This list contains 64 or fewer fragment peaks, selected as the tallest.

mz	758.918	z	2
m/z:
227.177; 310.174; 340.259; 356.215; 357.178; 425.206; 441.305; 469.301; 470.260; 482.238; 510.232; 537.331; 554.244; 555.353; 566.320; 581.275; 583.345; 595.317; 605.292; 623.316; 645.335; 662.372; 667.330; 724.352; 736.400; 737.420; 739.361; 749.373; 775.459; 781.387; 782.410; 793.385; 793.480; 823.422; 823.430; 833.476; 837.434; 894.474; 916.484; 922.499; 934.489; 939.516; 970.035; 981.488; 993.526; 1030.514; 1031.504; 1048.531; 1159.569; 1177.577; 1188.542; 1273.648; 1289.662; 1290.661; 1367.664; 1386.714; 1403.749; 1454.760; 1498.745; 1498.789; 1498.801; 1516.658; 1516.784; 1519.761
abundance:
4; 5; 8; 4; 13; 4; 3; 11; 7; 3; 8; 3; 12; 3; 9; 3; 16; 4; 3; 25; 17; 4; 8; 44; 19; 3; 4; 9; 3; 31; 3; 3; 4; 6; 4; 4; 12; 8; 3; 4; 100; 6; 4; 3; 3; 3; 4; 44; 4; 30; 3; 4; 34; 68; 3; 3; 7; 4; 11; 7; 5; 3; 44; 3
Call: LILENPIGLEDYK (confident, 99%)
PTMs: none
Formula: C70H113N15O22
Matched intensity: 60%
Bonds covered: 11 of 12
Precursor neutral mass: 1515.821 Da
Interpreted peaks: 934.489 y8; 1290.661 y11; 1048.531 y9; 724.352 y6; 1177.577 y10; 583.345 b5; 357.178 internal LEN; 554.244 y4; 837.434 y7; 469.301 b4; 566.320 b5-NH3; 667.330 y5; 340.259 b3; 470.260 internal ILEN; 1403.749 y12; 310.174 y2; 425.206 y3; 793.480 b7; 227.177 b2; 1273.648 y11-NH3; 833.476 b8-NH3; 1159.569 y10-H2O; 1031.504 y9-NH3; 1030.514 y9-H2O; 1386.714 y12-NH3; 916.484 y8-H2O; 555.353 a5; 775.459 b7-H2O; 441.305 a4

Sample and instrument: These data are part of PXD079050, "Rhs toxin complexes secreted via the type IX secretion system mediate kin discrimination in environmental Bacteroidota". Sample source (organism): Chryseobacterium nematophagum. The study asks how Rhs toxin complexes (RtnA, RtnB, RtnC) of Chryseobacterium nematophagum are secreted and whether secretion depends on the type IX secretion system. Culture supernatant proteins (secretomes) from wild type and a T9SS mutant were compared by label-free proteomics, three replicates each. Conditions of this sample: material: culture supernatant (secreted proteins); time: overnight culture; extract: TCA precipitation. The proteins underwent trypsin digestion. Measured on timsTOF HT.